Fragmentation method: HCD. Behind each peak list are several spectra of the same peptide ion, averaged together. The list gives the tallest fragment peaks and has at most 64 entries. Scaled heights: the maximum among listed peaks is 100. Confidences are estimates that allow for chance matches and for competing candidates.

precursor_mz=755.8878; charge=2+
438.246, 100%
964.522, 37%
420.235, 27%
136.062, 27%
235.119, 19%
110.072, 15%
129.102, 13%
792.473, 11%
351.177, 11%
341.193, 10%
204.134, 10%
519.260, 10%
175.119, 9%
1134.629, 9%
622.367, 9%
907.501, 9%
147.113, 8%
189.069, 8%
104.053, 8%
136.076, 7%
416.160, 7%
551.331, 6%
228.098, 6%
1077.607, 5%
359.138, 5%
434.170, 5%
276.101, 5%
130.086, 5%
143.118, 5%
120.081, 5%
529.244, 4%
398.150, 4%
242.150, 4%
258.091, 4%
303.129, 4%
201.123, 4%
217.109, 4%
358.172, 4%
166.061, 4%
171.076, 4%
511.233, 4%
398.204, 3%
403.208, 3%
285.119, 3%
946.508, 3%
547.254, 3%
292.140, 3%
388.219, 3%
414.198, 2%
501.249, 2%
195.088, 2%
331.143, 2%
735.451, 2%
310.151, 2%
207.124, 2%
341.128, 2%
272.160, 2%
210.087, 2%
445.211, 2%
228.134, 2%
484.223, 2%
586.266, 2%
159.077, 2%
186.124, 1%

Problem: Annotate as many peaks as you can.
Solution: 438.246 (y4); 964.522 (y10); 420.235 (y4-H2O); 235.119 (PH internal); 110.072 (Imm-H); 129.102 (y1-H2O); 792.473 (y8); 341.193 (y3); 204.134 (y2); 519.260 (a6); 1134.629 (y12); 622.367 (y6); 907.501 (y9); 147.113 (y1); 189.069 (b2); 104.053 (Imm-M); 416.160 (b5-H2O); 551.331 (y5); 1077.607 (y11); 359.138 (b4-H2O); 434.170 (b5); 276.101 (b3); 130.086 (y1-NH3); 529.244 (b6-H2O); 242.150 (GIA internal); 258.091 (b3-H2O); 303.129 (GSTG internal); 547.254 (b6); 292.140 (PHG internal); 195.088 (HG internal); 735.451 (y7); 207.124 (PH-CO internal); 272.160 (TGI internal); 228.134 (GIG internal); 586.266 (b7-H2O); 159.077 (TG internal); 186.124 (y2-H2O)

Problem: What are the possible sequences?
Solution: MGSTGIGN[Deamidated]GIAIPHGK
Estimated probability: 0.99